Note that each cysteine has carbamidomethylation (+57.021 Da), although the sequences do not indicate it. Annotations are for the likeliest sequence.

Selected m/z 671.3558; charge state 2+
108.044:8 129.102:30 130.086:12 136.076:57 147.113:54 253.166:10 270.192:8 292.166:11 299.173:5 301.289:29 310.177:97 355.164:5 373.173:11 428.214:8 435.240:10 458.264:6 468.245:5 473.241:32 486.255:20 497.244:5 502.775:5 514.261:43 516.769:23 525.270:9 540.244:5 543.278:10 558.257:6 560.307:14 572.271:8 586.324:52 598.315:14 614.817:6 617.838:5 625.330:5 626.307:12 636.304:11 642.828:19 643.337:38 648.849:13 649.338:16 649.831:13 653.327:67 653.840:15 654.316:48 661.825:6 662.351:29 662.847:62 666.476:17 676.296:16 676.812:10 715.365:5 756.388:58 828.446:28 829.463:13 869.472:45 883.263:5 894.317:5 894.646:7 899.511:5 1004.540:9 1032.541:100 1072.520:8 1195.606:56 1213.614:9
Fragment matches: {"147.11": "y1+", "310.18": "y2+", "473.24": "y3+", "586.32": "y4+", "715.37": "y5+", "828.45": "y6+", "1072.52": "y8+", "614.82": "y9++", "270.19": "b2+", "514.26": "b4+", "756.39": "b6+", "869.47": "b7+", "435.24": "b7++", "1032.54": "b8+", "516.77": "b8++", "1195.61": "b9+", "129.10": "y1-H2O+", "130.09": "y1-NH3+", "292.17": "y2-H2O+", "253.17": "b2-NH3+", "1004.54": "a8+", "662.35": "precursor-H2O++", "662.85": "precursor-NH3++", "136.08": "imm(Y)"}
Assignment: LREDLELYYK
Estimated probability: 0.99
Modified residues: none | Formula: C62H96N14O19 | Theoretical neutral mass: 1340.6976 Da | Precursor error: -0.4 ppm | Bonds covered: 8 of 9

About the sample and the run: Conditions of this sample: run type: standard. Spectra were acquired by HCD fragmentation. The sample consists of synthetic peptides.